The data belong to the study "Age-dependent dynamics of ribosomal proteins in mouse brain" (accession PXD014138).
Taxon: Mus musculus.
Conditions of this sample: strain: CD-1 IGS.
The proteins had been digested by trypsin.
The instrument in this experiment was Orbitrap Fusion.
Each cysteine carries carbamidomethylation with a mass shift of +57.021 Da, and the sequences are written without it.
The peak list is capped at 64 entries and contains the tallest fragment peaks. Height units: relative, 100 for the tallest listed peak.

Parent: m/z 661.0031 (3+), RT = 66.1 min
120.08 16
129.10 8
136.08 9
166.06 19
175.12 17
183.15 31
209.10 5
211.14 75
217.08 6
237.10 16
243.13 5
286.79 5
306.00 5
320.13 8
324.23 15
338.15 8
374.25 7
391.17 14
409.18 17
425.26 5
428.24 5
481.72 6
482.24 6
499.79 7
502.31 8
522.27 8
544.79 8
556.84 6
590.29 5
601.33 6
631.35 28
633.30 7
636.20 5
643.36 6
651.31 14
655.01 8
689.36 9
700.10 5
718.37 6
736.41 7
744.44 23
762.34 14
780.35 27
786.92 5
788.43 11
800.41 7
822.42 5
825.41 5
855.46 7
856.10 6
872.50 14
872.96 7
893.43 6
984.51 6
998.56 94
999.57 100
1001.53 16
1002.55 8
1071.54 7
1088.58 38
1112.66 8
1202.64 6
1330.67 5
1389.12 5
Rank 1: [+27.9949]-HATALEELSEQLEQAKR
ID confidence: 0.90
Mods: formylation on the N-terminus
Theoretical neutral mass: 1979.9912 Da
Bond coverage: 15 of 16
Organism: Mus musculus
Measured neutral mass: 1979.987 Da
Order not fixed by the main ion series: A15-K16
What each peak is: b1 (166.06), y1 (175.12), a2 (209.10), int SE (217.08), b2 (237.10), int LE (243.13), b3-H2O (320.13), b3 (338.15), y3 (374.25), b4-H2O (391.17), b4 (409.18), y7-NH3(2+) (428.24), b9-H2O(2+) (481.72), y4 (502.31), b5 (522.27), y9(2+) (544.79), y10(2+) (601.33), y5 (631.35), b6-H2O (633.30), b6 (651.31), p-H2O(3+) (655.01), y6 (744.44), b7-H2O (762.34), b7 (780.35), y13(2+) (786.92), y14(2+) (822.42), y7-NH3 (855.46), y7 (872.50), y15(2+) (872.96), b8 (893.43), y8-NH3 (984.51), y8 (1001.53), y9-NH3 (1071.54), y9 (1088.58), y11 (1330.67)